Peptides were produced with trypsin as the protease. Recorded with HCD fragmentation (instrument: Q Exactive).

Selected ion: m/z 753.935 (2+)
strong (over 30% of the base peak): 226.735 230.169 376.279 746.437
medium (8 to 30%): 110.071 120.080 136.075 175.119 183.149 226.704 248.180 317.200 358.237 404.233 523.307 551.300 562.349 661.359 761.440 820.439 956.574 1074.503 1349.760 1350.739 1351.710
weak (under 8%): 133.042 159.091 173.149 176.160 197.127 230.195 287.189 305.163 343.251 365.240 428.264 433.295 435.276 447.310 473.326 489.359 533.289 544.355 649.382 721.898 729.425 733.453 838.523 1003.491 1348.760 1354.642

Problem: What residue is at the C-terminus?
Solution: It is lysine (K).

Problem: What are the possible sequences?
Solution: [+229.1629]-SSFPLPSWK[+229.1629]
Estimated confidence: very strong, 99%

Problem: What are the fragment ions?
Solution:
120.080: imm(F)
159.091: imm(W)
230.169: cleaved tag
317.200: b1
376.279: y1
404.233: b2
523.307: a3
533.289: b3-H2O
551.300: b3
562.349: y2
649.382: y3
729.425: y4-NH3
746.437: y4
761.440: b5
956.574: y6

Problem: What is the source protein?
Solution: Methylsterol monooxygenase 2-1 (SMO2-1, Q9ZW22), residues 98 to 106; number of other genes with the same peptide: 4.

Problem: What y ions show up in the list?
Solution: y1, y2, y3, y4 and y6.

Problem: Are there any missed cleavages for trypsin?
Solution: None were missed.